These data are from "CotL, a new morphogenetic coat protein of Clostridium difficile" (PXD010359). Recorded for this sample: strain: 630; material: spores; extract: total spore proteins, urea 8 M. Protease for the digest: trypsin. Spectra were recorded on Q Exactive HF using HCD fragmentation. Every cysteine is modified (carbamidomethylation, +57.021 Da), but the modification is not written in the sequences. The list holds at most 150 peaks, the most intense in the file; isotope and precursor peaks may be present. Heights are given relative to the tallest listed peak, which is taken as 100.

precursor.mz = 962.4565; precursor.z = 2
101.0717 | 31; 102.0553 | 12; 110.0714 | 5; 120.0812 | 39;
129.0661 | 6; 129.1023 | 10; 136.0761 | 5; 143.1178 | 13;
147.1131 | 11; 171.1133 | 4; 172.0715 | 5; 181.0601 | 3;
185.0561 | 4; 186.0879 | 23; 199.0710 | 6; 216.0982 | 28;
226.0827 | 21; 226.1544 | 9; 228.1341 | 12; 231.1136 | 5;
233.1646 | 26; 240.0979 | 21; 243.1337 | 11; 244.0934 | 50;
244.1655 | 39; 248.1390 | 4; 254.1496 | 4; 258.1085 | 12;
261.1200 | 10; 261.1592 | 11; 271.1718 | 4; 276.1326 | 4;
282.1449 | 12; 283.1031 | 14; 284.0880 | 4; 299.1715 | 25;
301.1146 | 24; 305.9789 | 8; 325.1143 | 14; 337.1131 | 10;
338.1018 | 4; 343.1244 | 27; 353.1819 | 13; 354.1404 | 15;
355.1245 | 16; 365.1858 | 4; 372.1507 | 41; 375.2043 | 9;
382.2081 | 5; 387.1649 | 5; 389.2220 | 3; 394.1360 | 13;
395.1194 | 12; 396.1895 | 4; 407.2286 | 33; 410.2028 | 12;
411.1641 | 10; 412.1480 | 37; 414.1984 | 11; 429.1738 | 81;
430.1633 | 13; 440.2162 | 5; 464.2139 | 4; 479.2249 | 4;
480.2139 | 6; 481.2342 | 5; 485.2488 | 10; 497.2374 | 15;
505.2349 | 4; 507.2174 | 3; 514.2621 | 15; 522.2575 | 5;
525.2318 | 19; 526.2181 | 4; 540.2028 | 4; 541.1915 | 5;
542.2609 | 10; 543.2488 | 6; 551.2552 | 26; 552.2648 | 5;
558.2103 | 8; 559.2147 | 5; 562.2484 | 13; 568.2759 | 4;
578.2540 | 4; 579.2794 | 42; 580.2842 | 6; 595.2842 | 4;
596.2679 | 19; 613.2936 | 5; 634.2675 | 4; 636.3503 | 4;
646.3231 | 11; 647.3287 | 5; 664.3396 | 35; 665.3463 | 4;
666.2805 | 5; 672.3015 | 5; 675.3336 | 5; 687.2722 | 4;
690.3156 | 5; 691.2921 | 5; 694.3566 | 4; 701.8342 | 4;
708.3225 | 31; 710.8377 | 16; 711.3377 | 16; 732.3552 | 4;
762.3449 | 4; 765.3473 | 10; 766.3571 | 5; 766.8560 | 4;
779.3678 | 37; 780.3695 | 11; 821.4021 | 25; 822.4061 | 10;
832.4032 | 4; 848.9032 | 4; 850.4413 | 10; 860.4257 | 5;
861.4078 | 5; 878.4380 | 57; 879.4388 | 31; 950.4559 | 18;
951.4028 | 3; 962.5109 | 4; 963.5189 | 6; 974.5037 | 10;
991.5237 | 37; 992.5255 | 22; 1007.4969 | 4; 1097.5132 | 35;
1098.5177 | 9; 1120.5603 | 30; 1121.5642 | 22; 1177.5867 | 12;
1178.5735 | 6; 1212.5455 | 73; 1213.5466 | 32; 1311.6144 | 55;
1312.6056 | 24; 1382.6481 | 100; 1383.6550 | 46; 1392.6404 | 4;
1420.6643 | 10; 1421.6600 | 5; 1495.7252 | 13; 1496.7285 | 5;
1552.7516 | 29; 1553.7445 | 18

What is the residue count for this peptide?
It has 17 residues.

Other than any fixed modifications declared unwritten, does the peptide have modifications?
No modifications to list.

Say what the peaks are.
101.0717,Imm-Q
102.0553,Imm-E
120.0812,Imm-F
129.1023,y1-H2O
136.0761,Imm-Y
143.1178,internal-GI-CO
147.1131,y1
171.1133,internal-GI
186.0879,internal-QG
216.0982,a2
226.0827,b2-H2O
226.1544,y2-H2O
240.0979,internal-EQ-H2O
243.1337,internal-EI
244.0934,b2
244.1655,y2
258.1085,internal-EQ
299.1715,internal-QGI
354.1404,b3-H2O
355.1245,b3-NH3
372.1507,b3
389.2220,y3-H2O
407.2286,y3
411.1641,b4-H2O
412.1480,b4-NH3
429.1738,b4
505.2349,y4-NH3
514.2621,a5
522.2575,y4
525.2318,b5-NH3
542.2609,b5
562.2484,y5-NH3
579.2794,y5
580.2842,y5 iso1
595.2842,b6-H2O
596.2679,b6-NH3
613.2936,b6
690.3156,y6-H2O
691.2921,y6-NH3
694.3566,b7-H2O
708.3225,y6
821.4021,y7
822.4061,y7 iso1
832.4032,y15-NH3++
950.4559,y8
1097.5132,y9
1098.5177,y9 iso1
1212.5455,y10
1213.5466,y10 iso1
1311.6144,y11
1382.6481,y12
1383.6550,y12 iso1
1495.7252,y13
1496.7285,y13 iso1
1552.7516,y14
1553.7445,y14 iso1

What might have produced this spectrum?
{"NEQGIAVDFEIEGDYPK": "99%"}